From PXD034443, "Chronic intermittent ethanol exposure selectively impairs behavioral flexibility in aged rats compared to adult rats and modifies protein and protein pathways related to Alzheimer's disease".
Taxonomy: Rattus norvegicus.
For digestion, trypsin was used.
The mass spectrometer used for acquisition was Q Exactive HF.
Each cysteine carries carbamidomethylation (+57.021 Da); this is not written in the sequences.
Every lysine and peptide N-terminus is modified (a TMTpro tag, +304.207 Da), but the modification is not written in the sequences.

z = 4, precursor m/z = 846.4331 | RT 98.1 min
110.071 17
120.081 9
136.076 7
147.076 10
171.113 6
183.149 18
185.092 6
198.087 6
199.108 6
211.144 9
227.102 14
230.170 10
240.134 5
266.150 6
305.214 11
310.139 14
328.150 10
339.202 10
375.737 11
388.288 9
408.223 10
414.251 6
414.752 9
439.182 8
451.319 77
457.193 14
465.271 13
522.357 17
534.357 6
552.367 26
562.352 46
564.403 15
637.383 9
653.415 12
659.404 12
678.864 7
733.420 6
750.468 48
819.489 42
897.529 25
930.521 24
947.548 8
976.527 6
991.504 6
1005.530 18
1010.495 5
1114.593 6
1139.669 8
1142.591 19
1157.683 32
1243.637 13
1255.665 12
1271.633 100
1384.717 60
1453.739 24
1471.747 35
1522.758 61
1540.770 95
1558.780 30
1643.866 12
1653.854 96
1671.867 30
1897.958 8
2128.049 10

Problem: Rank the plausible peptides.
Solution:
- WIEGTNHEISSIPETEPLQS[Phospho]PTTK - 99%

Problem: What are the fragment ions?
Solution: y1 451.319, y2 552.367, y3 653.415, y4 750.468, y4++ 375.737, y8 1255.665, b3 733.420, b6 1005.530, b7 1142.591, b8 1271.633, b9 1384.717, b10 1471.747, b11 1558.780, b12 1671.867, b14 1897.958, b16 2128.049, y2-H2O 534.357, y5-H3PO4 819.489, y6-H3PO4 947.548, y8-H3PO4 1157.683, b10-H2O 1453.739, b11-H2O 1540.770, b12-H2O 1653.854, b15-NH3++ 991.504, a7 1114.593, a8 1243.637, a12 1643.866, int PT-CO 171.113, int IP-CO 183.149, int PT 199.108, int IP 211.144, int PE 227.102, int PET-H2O 310.139, int PET 328.150, int PLQ 339.202, int PETE 457.193, imm. H 110.071, tag ion 305.214

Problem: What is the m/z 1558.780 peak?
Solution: m/z 1558.780 is due to b11, that is, the first 11 residues (WIEGTNHEISS), charge 1+.